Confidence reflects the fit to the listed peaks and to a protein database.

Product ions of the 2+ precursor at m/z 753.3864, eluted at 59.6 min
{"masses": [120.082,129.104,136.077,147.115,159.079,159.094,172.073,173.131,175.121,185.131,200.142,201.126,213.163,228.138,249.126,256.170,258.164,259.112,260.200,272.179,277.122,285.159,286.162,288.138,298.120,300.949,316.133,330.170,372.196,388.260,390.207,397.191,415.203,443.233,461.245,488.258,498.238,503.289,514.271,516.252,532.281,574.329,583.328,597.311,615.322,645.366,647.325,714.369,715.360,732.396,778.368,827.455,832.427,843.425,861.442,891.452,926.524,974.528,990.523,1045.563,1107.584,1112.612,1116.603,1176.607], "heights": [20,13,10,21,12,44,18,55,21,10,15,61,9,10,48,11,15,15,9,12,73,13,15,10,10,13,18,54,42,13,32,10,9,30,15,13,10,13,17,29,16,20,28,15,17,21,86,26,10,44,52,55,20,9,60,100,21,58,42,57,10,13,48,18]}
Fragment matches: 175.121 [y1 +R]; 647.325 [y5]; 778.368 [y6 +M]; 891.452 [y7 +L]; 990.523 [y8 +V]; 1176.607 [y9 +W]; 201.126 [b2 +SL]; 330.170 [b3 +E]; 516.252 [b4 +W]; 615.322 [b5 +V]; 583.328 [y5-CH4SO]; 714.369 [y6-CH4SO]; 827.455 [y7-CH4SO]; 926.524 [y8-CH4SO]; 1112.612 [y9-CH4SO]; 498.238 [b4-H2O]; 597.311 [b5-H2O]; 173.131 [a2]; 488.258 [a4]; 397.191 [internal EWV-H2O]; 415.203 [internal EWV]; 159.094 [imm(W)]
Match: SLEWVLMPM[Oxidation]VER
Reliability: 99%
Mods: oxidation on M9; Theoretical neutral mass: 1504.7418 Da; Error: +10.9 ppm; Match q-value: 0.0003; Neutral mass: 1504.758 Da

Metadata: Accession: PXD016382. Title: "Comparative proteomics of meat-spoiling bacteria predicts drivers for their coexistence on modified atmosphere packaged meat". Recorded for this sample: material: bacterial cells; medium: meat simulation medium; time: exponential growth phase. Peptides were generated by digestion with trypsin. Recorded with HCD fragmentation (instrument: Q Exactive HF-X).